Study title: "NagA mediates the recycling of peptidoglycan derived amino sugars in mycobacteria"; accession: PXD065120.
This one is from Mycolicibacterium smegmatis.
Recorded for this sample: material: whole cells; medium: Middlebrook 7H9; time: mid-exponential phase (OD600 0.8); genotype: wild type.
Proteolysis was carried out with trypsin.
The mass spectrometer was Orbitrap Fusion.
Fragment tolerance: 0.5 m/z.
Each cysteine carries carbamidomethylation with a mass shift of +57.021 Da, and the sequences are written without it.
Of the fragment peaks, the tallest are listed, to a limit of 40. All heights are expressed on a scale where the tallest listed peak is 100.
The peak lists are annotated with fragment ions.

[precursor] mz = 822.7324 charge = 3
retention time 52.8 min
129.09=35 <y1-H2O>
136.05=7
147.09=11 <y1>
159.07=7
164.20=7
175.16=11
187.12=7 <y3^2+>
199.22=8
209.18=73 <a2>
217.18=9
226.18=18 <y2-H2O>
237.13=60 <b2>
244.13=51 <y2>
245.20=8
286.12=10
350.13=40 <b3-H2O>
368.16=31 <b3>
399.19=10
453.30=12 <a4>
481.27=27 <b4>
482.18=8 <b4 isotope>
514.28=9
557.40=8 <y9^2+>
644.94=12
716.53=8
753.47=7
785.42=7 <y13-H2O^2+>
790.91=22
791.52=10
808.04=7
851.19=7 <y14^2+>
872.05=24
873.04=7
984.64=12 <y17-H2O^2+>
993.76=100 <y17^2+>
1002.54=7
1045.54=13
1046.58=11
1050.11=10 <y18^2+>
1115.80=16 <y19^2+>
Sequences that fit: {"HVMIPGMIDEDDDRPIEMKPK": "90%"}
Calculated mass: 2465.1753 Da | Precursor error: +0.0 ppm | Matched intensity: 71% | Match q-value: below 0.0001 | Residues the ladder does not order: H1-V2, P5-M7, I8-D12, D13-M18